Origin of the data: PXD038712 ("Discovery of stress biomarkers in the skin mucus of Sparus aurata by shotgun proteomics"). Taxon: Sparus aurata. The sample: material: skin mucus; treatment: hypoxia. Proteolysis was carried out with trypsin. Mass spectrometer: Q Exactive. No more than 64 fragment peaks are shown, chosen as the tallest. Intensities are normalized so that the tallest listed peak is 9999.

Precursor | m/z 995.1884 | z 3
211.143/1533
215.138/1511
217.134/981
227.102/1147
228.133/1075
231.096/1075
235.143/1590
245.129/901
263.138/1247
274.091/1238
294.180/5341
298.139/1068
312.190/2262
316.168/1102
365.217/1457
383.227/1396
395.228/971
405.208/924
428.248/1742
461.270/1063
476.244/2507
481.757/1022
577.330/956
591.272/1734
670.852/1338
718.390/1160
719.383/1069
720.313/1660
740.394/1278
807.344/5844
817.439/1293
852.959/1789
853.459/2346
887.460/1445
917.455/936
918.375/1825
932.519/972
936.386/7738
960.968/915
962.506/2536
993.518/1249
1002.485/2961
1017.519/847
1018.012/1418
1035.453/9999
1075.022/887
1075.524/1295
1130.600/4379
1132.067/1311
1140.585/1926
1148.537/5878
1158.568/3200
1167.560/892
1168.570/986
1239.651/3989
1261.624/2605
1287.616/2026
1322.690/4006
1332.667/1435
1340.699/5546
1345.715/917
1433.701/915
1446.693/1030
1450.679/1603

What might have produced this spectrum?
1) IMALAVEHQFVTPLTALLVESEDATER (confidence 99%)

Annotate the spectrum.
{"211.143": "int PL", "215.138": "int LT", "217.134": "a2", "231.096": "int TE", "245.129": "b2", "294.180": "int TPL-H2O", "312.190": "int TPL", "316.168": "b3", "383.227": "int PLTA", "405.208": "y3", "476.244": "y4", "591.272": "y5", "670.852": "b12²⁺", "719.383": "b13²⁺", "720.313": "y6", "807.344": "y7", "817.439": "b15-H2O²⁺", "852.959": "b16-H2O²⁺", "853.459": "b16-H2O²⁺ M+1", "918.375": "y8-H2O", "936.386": "y8", "993.518": "b9", "1035.453": "y9", "1140.585": "b10", "1148.537": "y10", "1239.651": "b11", "1261.624": "y11", "1322.690": "b12-H2O", "1332.667": "y12", "1340.699": "b12", "1433.701": "y13"}

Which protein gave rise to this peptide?
Inter-alpha-trypsin inhibitor heavy chain 2 (ITIH2, A0A671XUQ4), residues 605 to 631.

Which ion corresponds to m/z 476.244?
That peak, m/z 476.244, is y4: the last 4 residues (ATER), charge 1+.